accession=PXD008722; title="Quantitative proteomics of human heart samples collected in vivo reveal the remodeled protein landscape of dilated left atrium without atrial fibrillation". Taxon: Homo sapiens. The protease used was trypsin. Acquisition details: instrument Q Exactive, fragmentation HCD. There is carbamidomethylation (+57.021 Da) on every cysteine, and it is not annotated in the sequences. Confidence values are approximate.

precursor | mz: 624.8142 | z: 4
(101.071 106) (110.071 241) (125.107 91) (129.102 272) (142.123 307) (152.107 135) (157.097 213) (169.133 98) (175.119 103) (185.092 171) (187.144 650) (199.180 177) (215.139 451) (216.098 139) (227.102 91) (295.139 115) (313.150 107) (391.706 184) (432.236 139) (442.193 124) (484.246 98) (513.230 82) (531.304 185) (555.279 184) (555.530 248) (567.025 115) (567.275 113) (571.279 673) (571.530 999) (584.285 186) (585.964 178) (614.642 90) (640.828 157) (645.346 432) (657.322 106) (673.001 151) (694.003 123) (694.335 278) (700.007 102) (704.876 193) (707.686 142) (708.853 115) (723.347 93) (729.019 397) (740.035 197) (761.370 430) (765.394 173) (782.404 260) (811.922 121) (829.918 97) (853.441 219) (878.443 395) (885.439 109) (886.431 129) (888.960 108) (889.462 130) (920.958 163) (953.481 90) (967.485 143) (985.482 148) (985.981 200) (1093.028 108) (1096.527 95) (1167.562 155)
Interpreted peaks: 175.119 y1; 432.236 y3; 531.304 y4; 645.346 y5; 782.404 y6; 391.706 y6++; 853.441 y7; 967.485 y8; 484.246 y8++; 1096.527 y9; 1167.562 y10; 584.285 y10++; 640.828 y11++; 704.876 y12++; 811.922 y14++; 885.439 y15++; 920.958 y16++; 985.482 y17++; 657.322 y17+++; 700.007 y18+++; 1093.028 y19++; 729.019 y19+++; 761.370 y20+++; 571.279 y20++++; 215.139 b2; 888.960 y16-CH4SO++; 953.481 y17-CH4SO++; 187.144 a2; 157.097 int. PS-CO; 185.092 int. PS; 216.098 int. SQ; 295.139 int. PSQ-H2O; 313.150 int. PSQ; 442.193 int. PSQE; 513.230 int. PSQEA; 101.071 imm. Q; 110.071 imm. H; 571.530 y20++++ M+1; 889.462 y16-CH4SO++ M+1; 985.981 y17++ M+1
Possible sequences:
1) LTPSQEAM(ox)VDKLAENAHNVWAR (near certain, 99%)
PTMs: oxidation on M8; Calculated mass: 2495.2227 Da; Precursor mass error: +2.0 ppm; Intensity explained: 69%; Bonds covered: 18 of 21; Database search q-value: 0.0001; Protein match: Ryanodine receptor 2 (RYR2, Q92736); Protein positions: 988-1009